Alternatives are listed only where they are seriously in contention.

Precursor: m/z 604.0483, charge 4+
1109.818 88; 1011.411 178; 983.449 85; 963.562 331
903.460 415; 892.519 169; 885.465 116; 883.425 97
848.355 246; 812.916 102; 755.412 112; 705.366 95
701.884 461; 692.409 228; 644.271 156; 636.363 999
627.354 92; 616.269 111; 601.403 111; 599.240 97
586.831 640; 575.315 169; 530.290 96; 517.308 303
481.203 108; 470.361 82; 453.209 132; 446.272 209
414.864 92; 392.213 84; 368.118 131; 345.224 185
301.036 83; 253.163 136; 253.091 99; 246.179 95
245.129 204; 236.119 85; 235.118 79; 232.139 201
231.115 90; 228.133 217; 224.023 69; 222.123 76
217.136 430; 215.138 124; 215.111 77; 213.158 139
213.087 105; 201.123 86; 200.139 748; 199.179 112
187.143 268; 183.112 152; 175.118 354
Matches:
1) LDDHYFGYMVLRPTGMATIGR [very strong]
Modifications: none | Chemical formula: C108H165N29O30S2 | Intensity explained: 59% | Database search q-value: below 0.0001 | Organism: Nitrospira moscoviensis
Identified fragments: [(175.118, "y1"), (187.143, "internal TI-CO"), (201.123, "a2"), (213.158, "internal VL"), (215.111, "y2-NH3"), (215.138, "internal TI"), (231.115, "internal MV"), (232.139, "y2"), (253.091, "internal DH"), (345.224, "y3"), (368.118, "internal DDH"), (446.272, "y4"), (453.209, "a4"), (481.203, "b4"), (517.308, "y5"), (530.290, "y10 2+"), (586.831, "y11 2+"), (616.269, "a5"), (627.354, "y12-H2O 2+"), (636.363, "y12 2+"), (644.271, "b5"), (701.884, "y13 2+"), (705.366, "y7"), (848.355, "b7"), (883.425, "b15 2+"), (885.465, "y16 2+"), (903.460, "y9"), (1011.411, "b8")]

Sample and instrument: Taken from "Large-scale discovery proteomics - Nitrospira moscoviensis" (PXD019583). Species: Nitrospira moscoviensis. Experimental condition: run type: fraction series; strain: M-1; genome: NZ_CP011801.1; material: cells; medium: NOB mineral salts medium with nitrite; setting: membrane bioreactor, steady state; extract: soluble protein fraction, high pH reversed-phase fractionated; fraction: high pH fraction 8. Digestion protease: trypsin. Instrument for these spectra: Q Exactive.